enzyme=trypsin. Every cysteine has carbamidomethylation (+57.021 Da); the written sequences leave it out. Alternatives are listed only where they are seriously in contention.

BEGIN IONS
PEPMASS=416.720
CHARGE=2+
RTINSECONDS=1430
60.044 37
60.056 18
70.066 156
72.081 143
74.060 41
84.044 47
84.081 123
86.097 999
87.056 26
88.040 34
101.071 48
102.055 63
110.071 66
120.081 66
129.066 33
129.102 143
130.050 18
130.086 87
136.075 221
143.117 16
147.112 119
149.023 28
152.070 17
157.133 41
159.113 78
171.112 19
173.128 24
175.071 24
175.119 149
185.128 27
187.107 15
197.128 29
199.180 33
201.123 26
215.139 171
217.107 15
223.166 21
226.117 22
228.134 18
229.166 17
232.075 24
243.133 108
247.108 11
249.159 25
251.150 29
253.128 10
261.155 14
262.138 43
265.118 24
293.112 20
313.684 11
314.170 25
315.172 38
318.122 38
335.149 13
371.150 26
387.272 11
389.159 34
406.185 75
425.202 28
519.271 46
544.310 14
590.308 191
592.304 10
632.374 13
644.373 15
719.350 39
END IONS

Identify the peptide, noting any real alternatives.
LEAIACR (high)

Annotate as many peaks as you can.
84.044 -> immonium E-H2O | 86.097 -> immonium L/I | 102.055 -> immonium E | 157.133 -> int AI-CO | 175.119 -> y(1) | 185.128 -> int AI | 215.139 -> a(2) | 232.075 -> int AC | 243.133 -> b(2) | 314.170 -> b(3) | 318.122 -> y(2)-NH3 | 335.149 -> y(2) | 389.159 -> y(3)-NH3 | 406.185 -> y(3) | 519.271 -> y(4) | 590.308 -> y(5) | 719.350 -> y(6)

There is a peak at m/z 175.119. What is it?
That peak, m/z 175.119, is y(1): the last residue (R), charge 1+.